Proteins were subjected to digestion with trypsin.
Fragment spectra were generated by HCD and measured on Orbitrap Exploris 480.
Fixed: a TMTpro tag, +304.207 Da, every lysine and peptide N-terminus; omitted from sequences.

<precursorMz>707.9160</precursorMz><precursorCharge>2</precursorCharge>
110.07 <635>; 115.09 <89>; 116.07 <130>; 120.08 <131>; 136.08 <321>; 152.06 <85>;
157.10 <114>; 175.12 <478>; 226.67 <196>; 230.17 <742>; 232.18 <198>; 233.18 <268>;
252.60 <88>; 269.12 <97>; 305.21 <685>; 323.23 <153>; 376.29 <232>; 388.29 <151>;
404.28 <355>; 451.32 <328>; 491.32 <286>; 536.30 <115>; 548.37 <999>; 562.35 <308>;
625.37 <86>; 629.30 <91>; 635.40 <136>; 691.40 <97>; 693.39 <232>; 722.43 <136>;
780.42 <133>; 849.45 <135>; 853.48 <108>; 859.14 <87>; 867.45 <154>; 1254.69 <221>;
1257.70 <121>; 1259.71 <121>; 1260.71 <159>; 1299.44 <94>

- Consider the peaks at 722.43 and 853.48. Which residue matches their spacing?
  The residue mass of methionine (M) is 131.04, which matches the gap of 131.05.

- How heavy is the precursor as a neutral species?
  The expression (m/z − 1.00728) × 2 evaluates to 1413.817 Da.

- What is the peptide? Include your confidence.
  VSAMSSPK
Assignment confidence: very strong, 99%
Could also be: -

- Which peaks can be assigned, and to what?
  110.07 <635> n/a; 115.09 <89> n/a; 116.07 <130> n/a; 120.08 <131> n/a; 136.08 <321> n/a; 152.06 <85> n/a;
157.10 <114> n/a; 175.12 <478> n/a; 226.67 <196> n/a; 230.17 <742> n/a; 232.18 <198> n/a; 233.18 <268> n/a;
252.60 <88> n/a; 269.12 <97> n/a; 305.21 <685> intact tag; 323.23 <153> n/a; 376.29 <232> a1; 388.29 <151> n/a;
404.28 <355> b1; 451.32 <328> y1; 491.32 <286> b2; 536.30 <115> n/a; 548.37 <999> y2; 562.35 <308> b3;
625.37 <86> n/a; 629.30 <91> n/a; 635.40 <136> y3; 691.40 <97> n/a; 693.39 <232> b4; 722.43 <136> y4;
780.42 <133> b5; 849.45 <135> b6-H2O; 853.48 <108> y5; 859.14 <87> n/a; 867.45 <154> b6; 1254.69 <221> n/a;
1257.70 <121> n/a; 1259.71 <121> n/a; 1260.71 <159> n/a; 1299.44 <94> n/a

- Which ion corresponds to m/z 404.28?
  That's b1 at m/z 404.28, in other words the first residue (V), charge 1+.

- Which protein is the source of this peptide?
  Mediator of RNA polymerase II transcription subunit 24 (MED24, O75448), residues 958 to 965.